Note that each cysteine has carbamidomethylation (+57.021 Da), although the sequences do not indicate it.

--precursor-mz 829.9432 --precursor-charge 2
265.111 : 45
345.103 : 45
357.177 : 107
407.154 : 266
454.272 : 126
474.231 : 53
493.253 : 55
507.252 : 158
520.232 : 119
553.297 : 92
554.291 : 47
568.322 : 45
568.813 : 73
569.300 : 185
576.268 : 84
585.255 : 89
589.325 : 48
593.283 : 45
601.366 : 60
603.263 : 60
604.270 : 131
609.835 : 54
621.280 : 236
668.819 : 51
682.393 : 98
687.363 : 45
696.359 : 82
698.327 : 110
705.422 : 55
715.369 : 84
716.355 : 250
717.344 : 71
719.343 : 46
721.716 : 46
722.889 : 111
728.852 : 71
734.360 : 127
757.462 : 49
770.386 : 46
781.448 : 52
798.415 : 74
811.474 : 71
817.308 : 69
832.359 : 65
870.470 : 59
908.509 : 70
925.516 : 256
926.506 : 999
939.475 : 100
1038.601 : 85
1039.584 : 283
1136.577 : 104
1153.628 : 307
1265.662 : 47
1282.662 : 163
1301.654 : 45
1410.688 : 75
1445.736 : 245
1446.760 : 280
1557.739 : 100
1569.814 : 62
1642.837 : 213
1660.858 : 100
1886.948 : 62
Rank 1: TIYENLPFLNGIHK
Conf.: strong
Other candidates: none
Mods: none | Chemical formula: C78H119N19O21 | Precursor mass error: -6.6 ppm | Intensity explained: 29% | Bond coverage: 6 of 13 | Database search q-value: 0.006 | Residues whose order the peaks leave open: T1-I2, Y3-E4, P7-L9, G11-K14
Peak identities:
265.111 : 45 = ?
345.103 : 45 = ?
357.177 : 107 = ?
407.154 : 266 = internal-YEN
454.272 : 126 = y_4
474.231 : 53 = ?
493.253 : 55 = ?
507.252 : 158 = b_4
520.232 : 119 = internal-IYEN
553.297 : 92 = ?
554.291 : 47 = ?
568.322 : 45 = y_5
568.813 : 73 = ?
569.300 : 185 = ?
576.268 : 84 = ?
585.255 : 89 = ?
589.325 : 48 = ?
593.283 : 45 = a_5
601.366 : 60 = ?
603.263 : 60 = b_5-H2O
604.270 : 131 = b_5-NH3
609.835 : 54 = ?
621.280 : 236 = b_5
668.819 : 51 = ?
682.393 : 98 = ?
687.363 : 45 = ?
696.359 : 82 = ?
698.327 : 110 = ?
705.422 : 55 = ?
715.369 : 84 = ?
716.355 : 250 = b_6-H2O
717.344 : 71 = b_6-NH3
719.343 : 46 = ?
721.716 : 46 = ?
722.889 : 111 = y_12 2+
728.852 : 71 = ?
734.360 : 127 = b_6
757.462 : 49 = ?
770.386 : 46 = ?
781.448 : 52 = ?
798.415 : 74 = ?
811.474 : 71 = ?
817.308 : 69 = ?
832.359 : 65 = ?
870.470 : 59 = ?
908.509 : 70 = y_8-NH3
925.516 : 256 = y_8
926.506 : 999 = ?
939.475 : 100 = ?
1038.601 : 85 = y_9
1039.584 : 283 = ?
1136.577 : 104 = ?
1153.628 : 307 = ?
1265.662 : 47 = ?
1282.662 : 163 = ?
1301.654 : 45 = ?
1410.688 : 75 = ?
1445.736 : 245 = ?
1446.760 : 280 = ?
1557.739 : 100 = ?
1569.814 : 62 = ?
1642.837 : 213 = ?
1660.858 : 100 = ?
1886.948 : 62 = ?

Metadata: Digestion protease: trypsin. Instrument used: timsTOF Pro.